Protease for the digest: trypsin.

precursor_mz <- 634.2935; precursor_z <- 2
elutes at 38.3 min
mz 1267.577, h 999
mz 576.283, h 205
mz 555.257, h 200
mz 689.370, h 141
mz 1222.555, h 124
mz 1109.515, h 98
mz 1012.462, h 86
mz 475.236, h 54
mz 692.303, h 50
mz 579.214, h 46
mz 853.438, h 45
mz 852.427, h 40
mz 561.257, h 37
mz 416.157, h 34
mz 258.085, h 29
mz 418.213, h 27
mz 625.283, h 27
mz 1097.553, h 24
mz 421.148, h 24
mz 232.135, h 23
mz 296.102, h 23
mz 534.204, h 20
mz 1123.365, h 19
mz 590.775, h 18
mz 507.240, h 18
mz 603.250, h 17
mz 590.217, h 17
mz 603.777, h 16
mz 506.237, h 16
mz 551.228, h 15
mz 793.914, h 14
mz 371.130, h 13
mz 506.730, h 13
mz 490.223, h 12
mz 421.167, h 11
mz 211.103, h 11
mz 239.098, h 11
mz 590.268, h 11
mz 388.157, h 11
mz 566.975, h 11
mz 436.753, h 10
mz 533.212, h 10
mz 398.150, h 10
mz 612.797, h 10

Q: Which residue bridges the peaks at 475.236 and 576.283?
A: A residue mass of 101.048, that of threonine (T), matches the observed gap of 101.047.

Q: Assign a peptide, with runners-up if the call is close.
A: [Carbamidomethyl]-TPC[Carbamidomethyl]YITGWGR
Est. probability: 85%

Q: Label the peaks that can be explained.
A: 232.135 is y2, 418.213 is y3, 475.236 is y4, 576.283 is y5, 689.370 is y6, 852.427 is y7, 1012.462 is y8, 506.730 is y8++, 1109.515 is y9, 555.257 is y9++, 416.157 is b3, 579.214 is b4, 692.303 is b5, 398.150 is b3-H2O, 388.157 is a3, 625.283 is precursor-H2O++, 1267.577 is precursor, 421.148 is internal PC[Carbamidomethyl]Y